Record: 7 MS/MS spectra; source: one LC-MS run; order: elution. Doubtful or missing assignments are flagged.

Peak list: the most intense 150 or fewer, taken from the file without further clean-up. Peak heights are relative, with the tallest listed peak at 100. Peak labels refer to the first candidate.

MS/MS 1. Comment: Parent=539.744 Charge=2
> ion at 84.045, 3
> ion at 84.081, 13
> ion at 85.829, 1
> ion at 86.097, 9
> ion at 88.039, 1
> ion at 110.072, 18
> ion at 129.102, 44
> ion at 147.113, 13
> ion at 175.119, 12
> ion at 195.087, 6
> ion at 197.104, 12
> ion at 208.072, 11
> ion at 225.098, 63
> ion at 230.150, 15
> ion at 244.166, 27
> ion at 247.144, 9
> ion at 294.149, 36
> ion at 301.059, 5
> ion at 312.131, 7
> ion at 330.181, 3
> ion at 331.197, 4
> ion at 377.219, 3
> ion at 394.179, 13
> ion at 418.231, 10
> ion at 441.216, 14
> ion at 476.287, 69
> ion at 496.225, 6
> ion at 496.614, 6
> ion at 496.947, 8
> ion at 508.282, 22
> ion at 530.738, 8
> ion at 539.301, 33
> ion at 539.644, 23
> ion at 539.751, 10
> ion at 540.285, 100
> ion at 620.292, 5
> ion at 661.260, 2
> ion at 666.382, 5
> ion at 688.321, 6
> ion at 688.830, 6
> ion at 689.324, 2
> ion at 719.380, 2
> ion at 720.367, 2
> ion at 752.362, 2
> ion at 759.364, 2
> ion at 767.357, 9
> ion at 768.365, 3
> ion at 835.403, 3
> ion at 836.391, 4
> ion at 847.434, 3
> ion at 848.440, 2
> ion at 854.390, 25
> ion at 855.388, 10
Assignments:
ion	m/z
y1	147.113
y2	244.166
y3	331.197
y4	418.231
y6	620.292
y7	767.357
y8	854.390
y9^2+	496.225
b2	225.098
b3	312.131
b6	661.260
y1-H2O	129.102
a2	197.104
p-H2O^2+	530.738
K-NH3 immonium	84.081
D immonium	88.039
H immonium	110.072
y7 isotope	768.365
y8 isotope	855.388
ID: SHSFSDSSPK [0.75]

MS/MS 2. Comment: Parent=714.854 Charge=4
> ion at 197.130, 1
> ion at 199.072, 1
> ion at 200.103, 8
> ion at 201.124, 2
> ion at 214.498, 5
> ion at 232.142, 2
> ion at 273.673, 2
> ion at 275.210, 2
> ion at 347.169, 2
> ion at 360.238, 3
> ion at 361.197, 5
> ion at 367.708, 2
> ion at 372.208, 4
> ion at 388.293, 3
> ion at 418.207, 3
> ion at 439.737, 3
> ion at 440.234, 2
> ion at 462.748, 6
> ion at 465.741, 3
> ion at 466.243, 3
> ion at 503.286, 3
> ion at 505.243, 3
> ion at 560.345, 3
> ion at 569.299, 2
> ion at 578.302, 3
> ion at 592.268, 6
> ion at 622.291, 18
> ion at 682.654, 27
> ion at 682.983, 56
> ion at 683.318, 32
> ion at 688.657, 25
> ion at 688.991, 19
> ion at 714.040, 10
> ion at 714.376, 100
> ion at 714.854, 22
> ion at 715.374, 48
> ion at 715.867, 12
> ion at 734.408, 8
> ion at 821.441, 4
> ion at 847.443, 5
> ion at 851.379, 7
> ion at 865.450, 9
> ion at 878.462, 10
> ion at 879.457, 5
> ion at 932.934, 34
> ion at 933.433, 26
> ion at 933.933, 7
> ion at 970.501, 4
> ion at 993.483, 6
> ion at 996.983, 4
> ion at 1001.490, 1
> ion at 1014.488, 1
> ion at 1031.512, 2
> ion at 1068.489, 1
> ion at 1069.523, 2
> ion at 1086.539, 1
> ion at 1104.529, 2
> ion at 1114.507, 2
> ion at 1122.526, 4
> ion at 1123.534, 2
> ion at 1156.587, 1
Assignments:
ion	m/z
y2	275.210
y3	388.293
y5	560.345
y7	734.408
y7^2+	367.708
y8	821.441
y9	878.462
y9^2+	439.737
y10	993.483
y11	1122.526
y21^2+	1068.489
b7^2+	361.197
b9	865.450
y11-H2O	1104.529
b9-H2O	847.443
b11-H2O	1031.512
p^4+	714.854
int LSHQ	466.243
y9^2+ isotope	440.234
y9 isotope	879.457
y11 isotope	1123.534
ID: AALSHQLGSPSNKDSLQEN[Deamidated]GSSSGDLKK [0.90]
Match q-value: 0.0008
From protein: Sal-like protein 4 (Sall4, Q8BX22)

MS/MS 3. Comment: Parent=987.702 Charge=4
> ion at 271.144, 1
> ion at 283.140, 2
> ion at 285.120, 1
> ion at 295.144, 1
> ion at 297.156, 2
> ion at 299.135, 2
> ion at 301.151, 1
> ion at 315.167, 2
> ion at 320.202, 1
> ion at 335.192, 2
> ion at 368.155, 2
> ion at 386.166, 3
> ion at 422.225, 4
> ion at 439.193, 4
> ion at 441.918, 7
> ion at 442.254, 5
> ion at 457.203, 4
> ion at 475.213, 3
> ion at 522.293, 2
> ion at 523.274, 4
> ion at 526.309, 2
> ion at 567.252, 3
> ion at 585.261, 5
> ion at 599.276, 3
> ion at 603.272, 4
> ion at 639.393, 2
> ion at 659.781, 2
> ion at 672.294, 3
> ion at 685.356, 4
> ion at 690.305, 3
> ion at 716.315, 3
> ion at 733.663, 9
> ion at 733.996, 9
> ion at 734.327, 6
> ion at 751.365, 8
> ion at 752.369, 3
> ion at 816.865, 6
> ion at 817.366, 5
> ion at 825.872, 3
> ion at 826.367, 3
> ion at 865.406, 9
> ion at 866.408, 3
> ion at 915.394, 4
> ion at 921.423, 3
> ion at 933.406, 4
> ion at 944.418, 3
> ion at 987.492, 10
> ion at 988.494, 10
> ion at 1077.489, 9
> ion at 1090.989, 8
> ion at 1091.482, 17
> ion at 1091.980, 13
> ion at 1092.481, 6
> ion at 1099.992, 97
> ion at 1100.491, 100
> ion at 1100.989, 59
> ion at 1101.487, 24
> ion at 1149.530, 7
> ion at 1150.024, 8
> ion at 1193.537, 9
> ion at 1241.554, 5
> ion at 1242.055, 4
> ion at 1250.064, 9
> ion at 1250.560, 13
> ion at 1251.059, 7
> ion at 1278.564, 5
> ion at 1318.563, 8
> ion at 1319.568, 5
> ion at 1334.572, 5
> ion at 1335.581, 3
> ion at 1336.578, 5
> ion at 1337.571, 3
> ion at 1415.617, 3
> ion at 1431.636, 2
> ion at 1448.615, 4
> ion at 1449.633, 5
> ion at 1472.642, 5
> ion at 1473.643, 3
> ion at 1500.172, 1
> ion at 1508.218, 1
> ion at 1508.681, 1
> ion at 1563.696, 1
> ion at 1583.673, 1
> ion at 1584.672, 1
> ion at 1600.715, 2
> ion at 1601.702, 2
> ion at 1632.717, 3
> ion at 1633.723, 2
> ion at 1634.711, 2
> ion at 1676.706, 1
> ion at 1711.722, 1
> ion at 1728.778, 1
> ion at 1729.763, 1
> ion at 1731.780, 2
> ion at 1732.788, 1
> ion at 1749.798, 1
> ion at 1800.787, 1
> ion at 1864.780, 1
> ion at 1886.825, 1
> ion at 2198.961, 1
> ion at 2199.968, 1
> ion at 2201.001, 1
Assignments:
ion	m/z
y3	335.192
y4	422.225
y5	523.274
y7	751.365
y8	865.406
y10	1077.489
y12	1278.564
y13	1415.617
y14	1472.642
y15	1600.715
y16	1728.778
y18	1886.825
y21	2198.961
y21^2+	1099.992
y21^3+	733.663
y22^2+	1149.530
y24^2+	1250.064
b6	475.213
b8	603.272
b9	690.305
b11	933.406
b16	1336.578
b18	1563.696
b20	1749.798
y15-NH3	1583.673
y16-NH3	1711.722
y21-H2O^2+	1090.989
y21-NH3^2+	1091.482
y24-NH3^2+	1241.554
b4-H2O	299.135
b5-H2O	386.166
b6-H2O	457.203
b8-H2O	585.261
b9-H2O	672.294
b11-H2O	915.394
b16-H2O	1318.563
b17-H2O	1431.636
b19-H2O	1632.717
b20-H2O	1731.780
int NSV-H2O	283.140
int SLN-H2O	297.156
int NSV	301.151
int SLN	315.167
int PTNSAQ	599.276
y21^3+ isotope	733.996
y21^3+ 2nd isotope	734.327
y7 isotope	752.369
y8 isotope	866.408
y21-NH3^2+ isotope	1091.980
y21-NH3^2+ 2nd isotope	1092.481
y21^2+ isotope	1100.491
y21^2+ 2nd isotope	1100.989
y21^2+ 3rd isotope	1101.487
y22^2+ isotope	1150.024
y24-NH3^2+ isotope	1242.055
y24^2+ isotope	1250.560
y24^2+ 2nd isotope	1251.059
b16-H2O isotope	1319.568
b16 isotope	1337.571
y14 isotope	1473.643
y15-NH3 isotope	1584.672
b19-H2O isotope	1633.723
b20-H2O isotope	1732.788
y21 isotope	2199.968
ID: AGTSSAGASGWTSAGSLNSVPTNSAQQGHNSPDNPMTSSTK [0.90]

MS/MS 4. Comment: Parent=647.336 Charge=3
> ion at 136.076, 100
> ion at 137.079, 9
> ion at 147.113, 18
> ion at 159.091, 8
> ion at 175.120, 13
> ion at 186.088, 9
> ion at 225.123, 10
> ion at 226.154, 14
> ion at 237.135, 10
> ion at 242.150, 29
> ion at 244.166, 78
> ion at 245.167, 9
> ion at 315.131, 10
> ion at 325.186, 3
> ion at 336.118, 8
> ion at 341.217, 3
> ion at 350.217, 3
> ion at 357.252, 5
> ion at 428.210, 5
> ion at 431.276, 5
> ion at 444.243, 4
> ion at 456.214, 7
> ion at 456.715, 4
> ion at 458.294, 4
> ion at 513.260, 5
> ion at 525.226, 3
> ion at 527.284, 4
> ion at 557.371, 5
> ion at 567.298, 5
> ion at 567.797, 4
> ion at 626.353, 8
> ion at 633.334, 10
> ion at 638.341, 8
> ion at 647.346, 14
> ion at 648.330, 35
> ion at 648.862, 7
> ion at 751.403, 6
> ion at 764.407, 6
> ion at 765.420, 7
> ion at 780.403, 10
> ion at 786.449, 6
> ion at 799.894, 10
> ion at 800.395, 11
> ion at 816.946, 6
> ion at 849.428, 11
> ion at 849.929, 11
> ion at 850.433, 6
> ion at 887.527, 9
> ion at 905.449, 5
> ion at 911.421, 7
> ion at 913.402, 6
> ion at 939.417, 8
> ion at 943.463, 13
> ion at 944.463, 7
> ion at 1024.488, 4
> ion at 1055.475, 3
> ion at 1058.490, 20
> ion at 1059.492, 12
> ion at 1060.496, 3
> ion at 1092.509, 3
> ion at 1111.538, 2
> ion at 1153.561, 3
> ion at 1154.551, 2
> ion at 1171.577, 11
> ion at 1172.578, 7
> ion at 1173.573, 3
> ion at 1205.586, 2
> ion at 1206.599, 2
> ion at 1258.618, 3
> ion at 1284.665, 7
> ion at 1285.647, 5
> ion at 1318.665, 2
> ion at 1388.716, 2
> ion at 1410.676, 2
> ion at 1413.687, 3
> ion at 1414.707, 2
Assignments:
ion	m/z
y1	147.113
y3	431.276
y5	633.334
y6	780.403
y7	943.463
y8	1058.490
y9	1171.577
y10	1284.665
y11	1413.687
y13^2+	799.894
y14^2+	849.428
b2	242.150
b3	341.217
y9-H2O	1153.561
b2-NH3	225.123
b7-NH3	751.403
int GQ	186.088
int GQE	315.131
Y immonium	136.076
Y immonium isotope	137.079
y13^2+ isotope	800.395
y14^2+ isotope	849.929
y14^2+ 2nd isotope	850.433
y7 isotope	944.463
y8 isotope	1059.492
y8 2nd isotope	1060.496
y9 isotope	1172.578
y9 2nd isotope	1173.573
ID: LQVGQELIDYFSDRQK at M+1 [0.99]
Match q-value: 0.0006
From protein: CLIP-associating protein 1 (Clasp1, Q80TV8)

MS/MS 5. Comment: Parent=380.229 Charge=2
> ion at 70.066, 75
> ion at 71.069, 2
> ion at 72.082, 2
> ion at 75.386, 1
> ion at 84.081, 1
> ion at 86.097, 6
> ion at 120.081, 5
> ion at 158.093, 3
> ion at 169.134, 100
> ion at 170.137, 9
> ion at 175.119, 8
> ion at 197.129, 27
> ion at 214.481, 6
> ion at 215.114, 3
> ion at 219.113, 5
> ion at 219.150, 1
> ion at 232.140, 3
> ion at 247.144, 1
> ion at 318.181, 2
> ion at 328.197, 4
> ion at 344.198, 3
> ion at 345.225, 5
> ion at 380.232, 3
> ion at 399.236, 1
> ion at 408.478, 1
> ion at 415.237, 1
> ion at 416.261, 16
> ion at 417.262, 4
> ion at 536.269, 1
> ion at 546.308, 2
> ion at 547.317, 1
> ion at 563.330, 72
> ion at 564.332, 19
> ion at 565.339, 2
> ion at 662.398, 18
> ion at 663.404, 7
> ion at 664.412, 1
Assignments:
ion	m/z
y1	175.119
y2	232.140
y3	345.225
y4	416.261
y5	563.330
y6	662.398
b2	197.129
b3	344.198
b4	415.237
y1-NH3	158.093
y2-NH3	215.114
y3-NH3	328.197
y4-NH3	399.236
y5-NH3	546.308
a2	169.134
p^2+	380.232
int FA	219.113
int VF-CO	219.150
int VF	247.144
int VFA	318.181
P immonium	70.066
V immonium	72.082
L/I immonium	86.097
F immonium	120.081
P immonium isotope	71.069
a2 isotope	170.137
y4 isotope	417.262
y5-NH3 isotope	547.317
y5 isotope	564.332
y5 2nd isotope	565.339
y6 isotope	663.404
y6 2nd isotope	664.412
ID: PVFALGR [0.99]
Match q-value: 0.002

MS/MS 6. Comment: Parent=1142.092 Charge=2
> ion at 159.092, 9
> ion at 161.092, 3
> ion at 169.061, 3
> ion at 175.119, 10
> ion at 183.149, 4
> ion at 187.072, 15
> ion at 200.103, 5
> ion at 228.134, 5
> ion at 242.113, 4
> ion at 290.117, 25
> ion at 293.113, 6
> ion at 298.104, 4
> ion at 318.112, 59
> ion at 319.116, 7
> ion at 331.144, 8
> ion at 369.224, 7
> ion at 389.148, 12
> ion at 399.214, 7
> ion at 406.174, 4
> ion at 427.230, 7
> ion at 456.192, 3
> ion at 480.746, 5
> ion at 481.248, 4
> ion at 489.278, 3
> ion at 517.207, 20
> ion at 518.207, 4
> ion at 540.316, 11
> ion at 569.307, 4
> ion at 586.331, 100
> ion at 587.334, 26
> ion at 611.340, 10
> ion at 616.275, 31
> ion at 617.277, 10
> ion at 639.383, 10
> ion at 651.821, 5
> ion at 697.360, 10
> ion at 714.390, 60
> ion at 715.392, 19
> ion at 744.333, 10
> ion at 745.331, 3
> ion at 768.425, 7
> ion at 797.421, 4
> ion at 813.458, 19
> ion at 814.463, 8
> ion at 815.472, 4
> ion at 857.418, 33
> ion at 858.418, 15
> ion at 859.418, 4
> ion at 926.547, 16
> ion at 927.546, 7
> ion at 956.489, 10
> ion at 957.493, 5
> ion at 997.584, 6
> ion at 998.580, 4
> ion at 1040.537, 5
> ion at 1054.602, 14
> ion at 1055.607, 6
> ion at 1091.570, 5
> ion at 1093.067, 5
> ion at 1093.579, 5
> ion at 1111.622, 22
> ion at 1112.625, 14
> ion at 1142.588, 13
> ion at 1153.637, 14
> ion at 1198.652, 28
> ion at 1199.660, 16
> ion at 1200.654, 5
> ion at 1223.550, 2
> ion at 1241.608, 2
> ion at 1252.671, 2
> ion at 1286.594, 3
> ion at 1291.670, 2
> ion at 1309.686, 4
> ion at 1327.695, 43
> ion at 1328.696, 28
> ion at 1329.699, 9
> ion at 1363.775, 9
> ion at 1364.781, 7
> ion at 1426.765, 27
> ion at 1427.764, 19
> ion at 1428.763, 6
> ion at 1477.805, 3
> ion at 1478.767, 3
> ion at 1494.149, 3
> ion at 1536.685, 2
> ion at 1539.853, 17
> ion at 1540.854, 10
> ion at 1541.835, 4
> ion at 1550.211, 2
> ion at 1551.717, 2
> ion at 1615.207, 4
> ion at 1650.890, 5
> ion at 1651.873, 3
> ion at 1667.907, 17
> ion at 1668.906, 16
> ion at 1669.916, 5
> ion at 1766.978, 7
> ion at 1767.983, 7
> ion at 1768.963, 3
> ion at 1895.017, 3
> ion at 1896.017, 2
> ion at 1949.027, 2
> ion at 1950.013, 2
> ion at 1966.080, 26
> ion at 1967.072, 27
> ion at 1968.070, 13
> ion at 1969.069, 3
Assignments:
ion	m/z
y1	175.119
y12	1426.765
y13	1539.853
y14	1667.907
b5	616.275
b6	744.333
b7	857.418
y14-NH3	1650.890
b5 isotope	617.277
b6 isotope	745.331
b7 isotope	858.418
b7 2nd isotope	859.418
y12 isotope	1427.764
y12 2nd isotope	1428.763
y13 isotope	1540.854
y14 isotope	1668.906
y14 2nd isotope	1669.916
ID: DQMIQQLQ[Deamidated]PRADLLQDITR [0.40] or DQMIQQLQPRADLLQ[Deamidated]DITR [0.05]

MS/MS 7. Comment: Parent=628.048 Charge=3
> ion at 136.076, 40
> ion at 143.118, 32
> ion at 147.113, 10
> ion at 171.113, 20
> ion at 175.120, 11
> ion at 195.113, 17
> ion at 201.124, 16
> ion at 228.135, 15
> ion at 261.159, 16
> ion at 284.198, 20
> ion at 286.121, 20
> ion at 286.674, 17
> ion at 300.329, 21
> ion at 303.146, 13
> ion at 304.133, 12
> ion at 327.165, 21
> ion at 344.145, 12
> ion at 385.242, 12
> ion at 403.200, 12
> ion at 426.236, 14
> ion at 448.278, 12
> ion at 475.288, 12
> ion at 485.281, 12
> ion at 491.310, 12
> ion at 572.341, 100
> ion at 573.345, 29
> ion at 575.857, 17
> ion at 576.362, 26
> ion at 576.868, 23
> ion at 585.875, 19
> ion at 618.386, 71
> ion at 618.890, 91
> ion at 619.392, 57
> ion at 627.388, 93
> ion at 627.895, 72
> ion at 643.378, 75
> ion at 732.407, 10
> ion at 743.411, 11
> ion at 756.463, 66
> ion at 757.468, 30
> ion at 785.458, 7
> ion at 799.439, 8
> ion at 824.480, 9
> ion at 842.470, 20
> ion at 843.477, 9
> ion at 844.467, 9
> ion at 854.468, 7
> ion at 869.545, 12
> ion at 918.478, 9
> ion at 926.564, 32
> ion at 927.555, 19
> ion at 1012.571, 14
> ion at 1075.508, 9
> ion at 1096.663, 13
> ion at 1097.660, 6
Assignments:
ion	m/z
y1	147.113
y4	475.288
y5	572.341
y5^2+	286.674
y6	643.378
y7	756.463
y8	869.545
y9	926.564
y11	1096.663
b3	304.133
b4	403.200
b8	785.458
b3-H2O	286.121
a8	757.468
int AV-CO	143.118
int AV	171.113
int QV	228.135
int AVL	284.198
int PTQ	327.165
int TAVL	385.242
int PTQV	426.236
y5 isotope	573.345
y11 isotope	1097.660
ID: MTAVLVAVGLGILAPTQVK at M+1 [0.99]
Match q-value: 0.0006
From protein: tRNA pseudouridine synthase-like 1 (Pusl1, A2ADA5)

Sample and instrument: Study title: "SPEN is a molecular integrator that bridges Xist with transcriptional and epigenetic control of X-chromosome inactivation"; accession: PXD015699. In terms of species, the sample is from Mus musculus. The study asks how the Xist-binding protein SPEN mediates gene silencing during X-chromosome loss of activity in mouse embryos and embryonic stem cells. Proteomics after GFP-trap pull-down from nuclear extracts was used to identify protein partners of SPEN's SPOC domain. Conditions of this sample: material: nuclear extract; extract: GFP-trap immunoprecipitate. Digestion was done with trypsin. Fragmentation by HCD; spectra measured on Q Exactive HF-X.